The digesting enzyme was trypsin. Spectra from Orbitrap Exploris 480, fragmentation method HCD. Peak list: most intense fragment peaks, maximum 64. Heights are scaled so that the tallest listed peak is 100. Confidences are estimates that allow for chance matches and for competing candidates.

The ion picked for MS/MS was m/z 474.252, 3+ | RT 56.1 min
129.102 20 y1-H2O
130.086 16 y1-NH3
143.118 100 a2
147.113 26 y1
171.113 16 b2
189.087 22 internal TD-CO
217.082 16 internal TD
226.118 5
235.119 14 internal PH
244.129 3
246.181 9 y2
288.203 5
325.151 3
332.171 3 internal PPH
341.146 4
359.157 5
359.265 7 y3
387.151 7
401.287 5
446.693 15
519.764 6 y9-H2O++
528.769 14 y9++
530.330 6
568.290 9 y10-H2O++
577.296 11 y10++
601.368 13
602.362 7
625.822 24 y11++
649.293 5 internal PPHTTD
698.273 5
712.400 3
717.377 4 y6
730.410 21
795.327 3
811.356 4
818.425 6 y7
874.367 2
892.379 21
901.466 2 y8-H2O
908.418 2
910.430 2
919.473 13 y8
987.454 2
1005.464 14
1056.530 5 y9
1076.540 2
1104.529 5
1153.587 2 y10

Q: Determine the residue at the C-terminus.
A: K = lysine.

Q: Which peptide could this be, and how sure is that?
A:
  GLPPHTTDQDLVK (prob. 99%)

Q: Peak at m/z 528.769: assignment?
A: The peak at m/z 528.769 belongs to y9++, i.e. the last 9 residues (HTTDQDLVK), charge 2+.